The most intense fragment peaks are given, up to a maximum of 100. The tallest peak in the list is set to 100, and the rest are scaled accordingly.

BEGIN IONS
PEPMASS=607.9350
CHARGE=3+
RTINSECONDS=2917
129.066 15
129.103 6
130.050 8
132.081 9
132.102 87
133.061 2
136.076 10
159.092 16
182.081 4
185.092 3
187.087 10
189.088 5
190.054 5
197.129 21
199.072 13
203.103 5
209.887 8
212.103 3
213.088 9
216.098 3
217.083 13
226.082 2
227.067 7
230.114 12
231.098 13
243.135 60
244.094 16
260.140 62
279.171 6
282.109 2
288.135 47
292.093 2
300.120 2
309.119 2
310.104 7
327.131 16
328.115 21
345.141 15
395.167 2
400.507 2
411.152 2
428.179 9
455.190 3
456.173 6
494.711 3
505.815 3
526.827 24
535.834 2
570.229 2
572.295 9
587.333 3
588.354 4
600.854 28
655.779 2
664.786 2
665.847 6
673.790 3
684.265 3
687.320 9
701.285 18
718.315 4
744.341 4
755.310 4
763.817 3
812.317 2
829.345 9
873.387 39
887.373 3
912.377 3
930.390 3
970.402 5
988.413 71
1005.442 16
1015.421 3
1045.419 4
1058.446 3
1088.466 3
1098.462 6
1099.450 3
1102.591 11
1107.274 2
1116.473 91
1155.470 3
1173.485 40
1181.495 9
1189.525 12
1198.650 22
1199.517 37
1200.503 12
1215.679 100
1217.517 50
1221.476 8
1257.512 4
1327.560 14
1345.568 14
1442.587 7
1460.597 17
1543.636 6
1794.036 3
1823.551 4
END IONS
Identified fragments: 1116.473 b9, 132.102 y1, 988.413 b8, 260.140 a2, 243.135 y2-H2O, 1217.517 b10, 288.135 b2, 873.387 b7, 1199.517 b10-H2O, 1460.597 b12, 327.131 DQT-H2O internal, 159.092 immonium W, 244.094 DQ internal, 345.141 DQT internal, 1327.560 b11-H2O, 1345.568 b11, 199.072 DT-H2O internal, 231.098 TE internal, 217.083 DT internal, 1189.525 a10, 230.114 QT internal, 1200.503 b10-NH3, 687.320 b5, 572.295 b4, 213.088 TE-H2O internal, 1442.587 b12-H2O, 1098.462 b9-H2O, 1543.636 b13-H2O, 203.103 TE-CO internal, 970.402 b8-H2O, 189.088 DT-CO internal, 744.341 b6, 1099.450 b9-NH3, 216.098 DQ-CO internal, 494.711 b8 2+, 212.103 QT-H2O internal, 664.786 b11-NH3 2+
Sequence: TWQRDGEDQTQDTEL (prob. 0.99)
PTMs: none
Precursor neutral mass: 1820.783 Da
Order not fixed by the main ion series: T1-W2, Q3-R4, T13-E14

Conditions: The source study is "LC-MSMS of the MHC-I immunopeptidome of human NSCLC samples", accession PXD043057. The sample originates from Homo sapiens. Digestion: none; peptides measured without protease treatment. What were the spectra measured on? orbitrap.